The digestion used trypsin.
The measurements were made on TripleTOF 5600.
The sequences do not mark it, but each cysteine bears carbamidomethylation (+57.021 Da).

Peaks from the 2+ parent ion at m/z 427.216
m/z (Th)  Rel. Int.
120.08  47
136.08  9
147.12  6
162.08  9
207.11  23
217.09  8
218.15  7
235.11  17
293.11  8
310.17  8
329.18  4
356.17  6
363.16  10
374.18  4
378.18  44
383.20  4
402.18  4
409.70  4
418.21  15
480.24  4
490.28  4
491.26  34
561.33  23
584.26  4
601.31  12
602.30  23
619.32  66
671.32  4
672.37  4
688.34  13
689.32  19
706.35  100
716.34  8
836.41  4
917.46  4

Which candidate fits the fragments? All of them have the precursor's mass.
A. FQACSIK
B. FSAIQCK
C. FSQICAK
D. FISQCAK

Candidate C. b and y ions matched to peaks: 1 for A, 4 for B, 7 for C and 3 for D.

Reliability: very strong, 99%
Marked peaks:
y6	706.35
y5	619.32
imm F	120.08
y3	378.18
y4	491.26
y5-NH3	602.30
a2	207.11
b6-H2O	689.32
b2	235.11
precursor-H2O++	418.21
y6-H2O	688.34
y5++	310.17
b2-H2O	217.09
y2	218.15
internal QIC	402.18